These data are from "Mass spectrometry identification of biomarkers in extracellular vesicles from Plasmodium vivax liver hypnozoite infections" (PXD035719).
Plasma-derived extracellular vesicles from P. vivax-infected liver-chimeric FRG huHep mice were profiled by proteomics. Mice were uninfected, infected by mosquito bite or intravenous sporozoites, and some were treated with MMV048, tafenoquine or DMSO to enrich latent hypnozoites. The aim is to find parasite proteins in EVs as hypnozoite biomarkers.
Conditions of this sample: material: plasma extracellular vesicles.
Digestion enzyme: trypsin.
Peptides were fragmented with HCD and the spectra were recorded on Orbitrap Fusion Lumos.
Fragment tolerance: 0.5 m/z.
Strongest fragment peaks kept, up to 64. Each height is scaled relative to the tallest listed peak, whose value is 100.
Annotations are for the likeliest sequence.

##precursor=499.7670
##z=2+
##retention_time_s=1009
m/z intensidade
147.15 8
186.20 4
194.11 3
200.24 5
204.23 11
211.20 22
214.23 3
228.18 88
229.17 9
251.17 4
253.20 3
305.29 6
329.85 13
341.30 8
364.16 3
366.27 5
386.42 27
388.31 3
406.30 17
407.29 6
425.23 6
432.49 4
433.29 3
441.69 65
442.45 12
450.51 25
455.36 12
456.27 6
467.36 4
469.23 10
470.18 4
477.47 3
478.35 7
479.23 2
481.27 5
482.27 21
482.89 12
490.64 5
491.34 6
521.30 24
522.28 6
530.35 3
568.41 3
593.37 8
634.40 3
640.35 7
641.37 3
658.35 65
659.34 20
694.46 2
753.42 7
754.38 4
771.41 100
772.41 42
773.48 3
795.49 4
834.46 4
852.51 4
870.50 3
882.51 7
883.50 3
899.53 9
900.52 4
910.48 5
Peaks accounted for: y1 at 147.15, y2-H2O at 186.20, a2 at 200.24, y2 at 204.23, b2-NH3 at 211.20, b2 at 228.18, y3 at 305.29, y6++ at 329.85, b3 at 341.30, y7++ at 386.42, y4-H2O at 388.31, y4 at 406.30, y4 isotope at 407.29, y8++ at 450.51, b4 at 478.35, b4 isotope at 479.23, y5 at 521.30, y5 isotope at 522.28, b5 at 593.37, y6-H2O at 640.35, y6 at 658.35, y6 isotope at 659.34, b6 at 694.46, y7-H2O at 753.42, y7 at 771.41, y7 isotope at 772.41, b7 at 795.49, b8-H2O at 834.46, b8 at 852.51, y8-NH3 at 882.51, y8-NH3 isotope at 883.50, y8 at 899.53, y8 isotope at 900.52
Match: VQIHDTTGK (prob. 99%)
Mods: none | Elemental formula: C42H71N13O15 | Matched intensity: 71% | Backbone bonds with an ion: 8 of 8 | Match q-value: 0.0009 | Observed mass: 997.519 Da